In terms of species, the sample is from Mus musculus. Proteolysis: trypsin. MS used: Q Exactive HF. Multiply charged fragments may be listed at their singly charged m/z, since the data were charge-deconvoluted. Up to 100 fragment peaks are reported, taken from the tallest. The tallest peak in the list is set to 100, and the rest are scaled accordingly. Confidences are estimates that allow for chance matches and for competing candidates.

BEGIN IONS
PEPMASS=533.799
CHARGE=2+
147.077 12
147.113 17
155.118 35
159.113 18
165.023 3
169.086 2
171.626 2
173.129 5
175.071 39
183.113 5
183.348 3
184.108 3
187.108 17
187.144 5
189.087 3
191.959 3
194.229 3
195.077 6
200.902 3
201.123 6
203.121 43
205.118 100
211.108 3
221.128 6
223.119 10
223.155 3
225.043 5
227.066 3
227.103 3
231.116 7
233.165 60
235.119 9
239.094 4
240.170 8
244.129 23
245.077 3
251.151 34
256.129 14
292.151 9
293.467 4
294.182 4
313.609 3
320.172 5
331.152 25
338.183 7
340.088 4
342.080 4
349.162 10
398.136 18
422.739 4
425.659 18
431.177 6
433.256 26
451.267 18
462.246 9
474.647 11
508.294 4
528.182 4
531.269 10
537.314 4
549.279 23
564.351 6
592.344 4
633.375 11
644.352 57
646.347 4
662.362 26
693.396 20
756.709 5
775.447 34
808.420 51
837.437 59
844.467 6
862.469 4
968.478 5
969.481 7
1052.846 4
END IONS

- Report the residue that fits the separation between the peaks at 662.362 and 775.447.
  They sit 113.085 apart, and that matches leucine or isoleucine (L/I) (residue mass 113.084).

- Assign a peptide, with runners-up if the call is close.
  NPHLSILSSV
Probability: 99%

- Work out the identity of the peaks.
  a2 at 184.108, y2-H2O at 187.108, b2-NH3 at 195.077, y2 at 205.118, y3 at 292.151, internal-HLS-H2O at 320.172, b3-H2O at 331.152, internal-HLS at 338.183, b3 at 349.162, b8-H2O++ at 422.739, internal-HLSI at 451.267, b4 at 462.246, b5-H2O at 531.269, b5 at 549.279, b6-H2O at 644.352, b6 at 662.362, b7 at 775.447, b8-H2O at 844.467

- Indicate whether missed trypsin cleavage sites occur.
  None.

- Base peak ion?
  The identity of the m/z 205.118 peak is y2: the last 2 residues (SV), charge 1+.